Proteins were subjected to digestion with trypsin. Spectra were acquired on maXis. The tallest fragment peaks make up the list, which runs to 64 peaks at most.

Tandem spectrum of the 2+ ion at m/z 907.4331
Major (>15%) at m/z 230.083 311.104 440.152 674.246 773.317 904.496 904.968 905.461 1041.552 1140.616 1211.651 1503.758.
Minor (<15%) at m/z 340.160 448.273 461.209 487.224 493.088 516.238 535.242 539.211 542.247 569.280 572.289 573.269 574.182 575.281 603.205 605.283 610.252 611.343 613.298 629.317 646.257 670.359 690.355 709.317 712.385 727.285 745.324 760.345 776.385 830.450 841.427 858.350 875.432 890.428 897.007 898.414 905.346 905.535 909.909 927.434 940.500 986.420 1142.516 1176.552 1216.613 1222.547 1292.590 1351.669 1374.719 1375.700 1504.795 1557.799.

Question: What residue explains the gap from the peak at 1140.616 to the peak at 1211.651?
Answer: Subtraction gives 71.035, which matches the residue mass of alanine (A) (71.037).

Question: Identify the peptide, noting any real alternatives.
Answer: {"YM[Oxidation]EYAVTVETYTLSK": "99%"}

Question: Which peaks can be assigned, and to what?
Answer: [(448.273, "y4"), (611.343, "y5"), (712.385, "y6"), (841.427, "y7"), (940.500, "y8"), (1041.552, "y9"), (1140.616, "y10"), (1211.651, "y11"), (1374.719, "y12"), (1503.758, "y13"), (311.104, "b2"), (440.152, "b3"), (603.205, "b4"), (674.246, "b5"), (773.317, "b6"), (539.211, "b4-CH4SO"), (610.252, "b5-CH4SO"), (709.317, "b6-CH4SO"), (646.257, "a5"), (745.324, "a6"), (875.432, "p-CH4SO^2"), (898.414, "p-H2O^2")]